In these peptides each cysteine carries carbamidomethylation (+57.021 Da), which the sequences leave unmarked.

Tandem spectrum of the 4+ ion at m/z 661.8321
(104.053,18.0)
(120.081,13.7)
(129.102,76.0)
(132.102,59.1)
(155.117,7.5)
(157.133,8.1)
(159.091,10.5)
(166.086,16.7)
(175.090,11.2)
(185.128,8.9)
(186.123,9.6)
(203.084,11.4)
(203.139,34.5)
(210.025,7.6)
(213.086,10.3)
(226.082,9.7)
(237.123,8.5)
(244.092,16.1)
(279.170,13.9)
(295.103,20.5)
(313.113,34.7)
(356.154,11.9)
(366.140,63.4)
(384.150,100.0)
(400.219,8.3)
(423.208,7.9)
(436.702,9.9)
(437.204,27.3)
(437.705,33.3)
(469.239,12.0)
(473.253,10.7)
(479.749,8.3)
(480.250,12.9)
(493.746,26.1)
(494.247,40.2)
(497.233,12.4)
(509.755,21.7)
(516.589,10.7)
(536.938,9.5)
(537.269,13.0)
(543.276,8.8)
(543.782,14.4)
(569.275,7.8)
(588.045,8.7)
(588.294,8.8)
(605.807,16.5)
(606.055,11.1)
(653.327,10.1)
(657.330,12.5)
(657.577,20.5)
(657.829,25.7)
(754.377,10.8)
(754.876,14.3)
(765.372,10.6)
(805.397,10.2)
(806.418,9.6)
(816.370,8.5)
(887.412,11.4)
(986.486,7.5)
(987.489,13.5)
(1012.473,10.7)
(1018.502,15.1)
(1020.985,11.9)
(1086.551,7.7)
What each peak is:
y1 132.102
y2 203.139
y8 806.418
y10 1018.502
y10²⁺ 509.755
b2 244.092
b18²⁺ 1020.985
y2-H2O 185.128
b2-H2O 226.082
b10-NH3²⁺ 569.275
b13-H2O²⁺ 754.377
b13-NH3²⁺ 754.876
b14-NH3²⁺ 805.397
b18-NH3²⁺ 1012.473
p-H2O⁴⁺ 657.330
p-NH3⁴⁺ 657.577
internal WGKT 473.253
imm. M 104.053
imm. W 159.091
p-NH3⁴⁺ M+1 657.829
Leading candidate: QDIKKPAEDEWGKTPDAMKAAMAL
Confidence: 90%
Other possibilities: none in contention
Monoisotopic mass: 2643.3037 Da
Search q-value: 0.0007
Source protein: Ferritin light chain (FTL, P02792)
Position in protein: 80-103
Organism: Homo sapiens
Observed mass: 2643.299 Da

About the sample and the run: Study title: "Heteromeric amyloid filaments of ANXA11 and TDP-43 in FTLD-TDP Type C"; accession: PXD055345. Organism(s): Homo sapiens. Conditions of this sample: material: prefrontal cortex, sarkosyl-insoluble filament extract; clinical group: FTLD-TDP type C; extract: sarkosyl-insoluble, chymotrypsin digest; fraction: 1. Protease: chymotrypsin. Spectra were acquired by HCD fragmentation; the instrument was Q Exactive Plus.